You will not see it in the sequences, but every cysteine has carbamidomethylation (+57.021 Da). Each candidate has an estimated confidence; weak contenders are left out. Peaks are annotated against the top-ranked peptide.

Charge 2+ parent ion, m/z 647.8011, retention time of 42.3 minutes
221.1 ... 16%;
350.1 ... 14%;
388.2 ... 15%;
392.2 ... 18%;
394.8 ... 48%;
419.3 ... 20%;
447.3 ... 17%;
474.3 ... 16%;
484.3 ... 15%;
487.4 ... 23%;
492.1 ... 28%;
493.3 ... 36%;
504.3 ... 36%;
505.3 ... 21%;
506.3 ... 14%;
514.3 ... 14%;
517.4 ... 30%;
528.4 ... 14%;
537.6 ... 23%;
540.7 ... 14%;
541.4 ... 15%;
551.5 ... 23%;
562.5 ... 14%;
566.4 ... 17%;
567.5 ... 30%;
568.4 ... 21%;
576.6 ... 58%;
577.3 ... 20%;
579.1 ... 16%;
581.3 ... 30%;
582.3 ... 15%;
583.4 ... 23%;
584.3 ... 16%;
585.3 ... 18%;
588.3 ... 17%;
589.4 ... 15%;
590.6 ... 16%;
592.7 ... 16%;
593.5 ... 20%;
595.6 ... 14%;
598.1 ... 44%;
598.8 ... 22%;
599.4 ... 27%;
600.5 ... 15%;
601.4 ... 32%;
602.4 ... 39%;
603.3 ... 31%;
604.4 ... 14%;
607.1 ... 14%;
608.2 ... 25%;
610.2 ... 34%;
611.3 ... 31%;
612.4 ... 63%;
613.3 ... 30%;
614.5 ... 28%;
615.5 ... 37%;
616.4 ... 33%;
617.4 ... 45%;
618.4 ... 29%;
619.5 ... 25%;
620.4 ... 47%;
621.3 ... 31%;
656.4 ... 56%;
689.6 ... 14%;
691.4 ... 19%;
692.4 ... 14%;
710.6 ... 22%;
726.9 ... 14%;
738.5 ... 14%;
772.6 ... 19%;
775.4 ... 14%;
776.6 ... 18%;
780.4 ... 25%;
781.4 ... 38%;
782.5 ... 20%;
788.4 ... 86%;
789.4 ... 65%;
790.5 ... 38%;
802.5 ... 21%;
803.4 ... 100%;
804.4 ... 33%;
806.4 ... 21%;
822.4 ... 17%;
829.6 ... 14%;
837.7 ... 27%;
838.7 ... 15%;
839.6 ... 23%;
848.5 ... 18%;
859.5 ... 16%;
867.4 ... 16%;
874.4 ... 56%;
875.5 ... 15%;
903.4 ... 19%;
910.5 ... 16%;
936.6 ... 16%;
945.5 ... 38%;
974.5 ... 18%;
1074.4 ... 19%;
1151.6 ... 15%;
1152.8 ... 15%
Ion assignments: 221.1 b2, 350.1 b3, 392.2 y4, 474.3 b5-H2O, 492.1 b5, 493.3 y5, 656.4 y6, 803.4 y7, 804.4 y7 isotope, 874.4 y8, 875.5 y8 isotope, 903.4 b8, 945.5 y9
Likeliest peptide: GYEAAFYTTSGK (0.99)
Modifications: none
Calculated monoisotopic mass: 1293.5877 Da
Precursor mass error: -0.1 ppm
Bonds covered: 7 of 11
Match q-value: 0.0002
Stretches of unproven order: G1-Y2, T9-K12

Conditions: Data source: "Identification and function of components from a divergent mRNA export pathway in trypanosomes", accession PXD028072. Sample from Trypanosoma cruzi Dm28c. Recorded for this sample: strain: Dm28c; genotype: wild type. Proteins were subjected to digestion with trypsin. Instrument used: LTQ Orbitrap XL ETD. Fragment m/z values are accurate only to about 0.5.